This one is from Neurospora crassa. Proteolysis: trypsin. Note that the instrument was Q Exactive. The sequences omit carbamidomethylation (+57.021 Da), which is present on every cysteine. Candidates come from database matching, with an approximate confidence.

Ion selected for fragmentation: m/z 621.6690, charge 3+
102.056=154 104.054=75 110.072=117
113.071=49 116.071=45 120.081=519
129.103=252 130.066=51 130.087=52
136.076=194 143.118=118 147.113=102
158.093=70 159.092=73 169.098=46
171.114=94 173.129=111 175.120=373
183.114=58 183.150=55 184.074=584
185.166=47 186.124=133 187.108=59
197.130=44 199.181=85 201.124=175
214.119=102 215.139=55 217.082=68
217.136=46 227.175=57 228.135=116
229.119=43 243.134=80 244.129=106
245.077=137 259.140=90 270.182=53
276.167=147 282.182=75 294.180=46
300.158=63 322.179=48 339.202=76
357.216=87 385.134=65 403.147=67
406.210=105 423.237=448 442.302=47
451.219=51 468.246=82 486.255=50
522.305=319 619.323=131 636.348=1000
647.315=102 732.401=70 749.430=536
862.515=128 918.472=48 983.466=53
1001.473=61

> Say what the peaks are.
175.12 (y1 +R) | 276.17 (y2 +T) | 423.24 (y3 +F) | 522.31 (y4 +V) | 636.35 (y5 +N) | 749.43 (y6 +I) | 862.52 (y7 +L) | 201.12 (b2 +IS) | 357.22 (b4 +VG) | 1001.47 (b10) | 158.09 (y1-NH3) | 259.14 (y2-NH3) | 406.21 (y3-NH3) | 619.32 (y5-NH3) | 732.40 (y6-NH3) | 183.11 (b2-H2O) | 282.18 (b3-H2O) | 339.20 (b4-H2O) | 983.47 (b10-H2O) | 173.13 (a2) | 143.12 (internal GL-CO) | 169.10 (internal SV-H2O) | 171.11 (internal GL) | 186.12 (internal NV-CO) | 187.11 (internal SV) | 199.18 (internal LI-CO) | 214.12 (internal NV) | 215.14 (internal LE-CO) | 217.08 (internal TD) | 227.18 (internal LI) | 228.14 (internal IN) | 243.13 (internal LE) | 244.13 (internal SVG) | 245.08 (internal DE) | 270.18 (internal VGL) | 300.16 (internal GLE) | 403.15 (internal EGTD) | 102.06 (imm E) | 120.08 (imm F)

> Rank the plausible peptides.
#1 ISVGLEGTDELINVFTR (98%)

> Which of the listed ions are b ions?
b2, b4 and b10.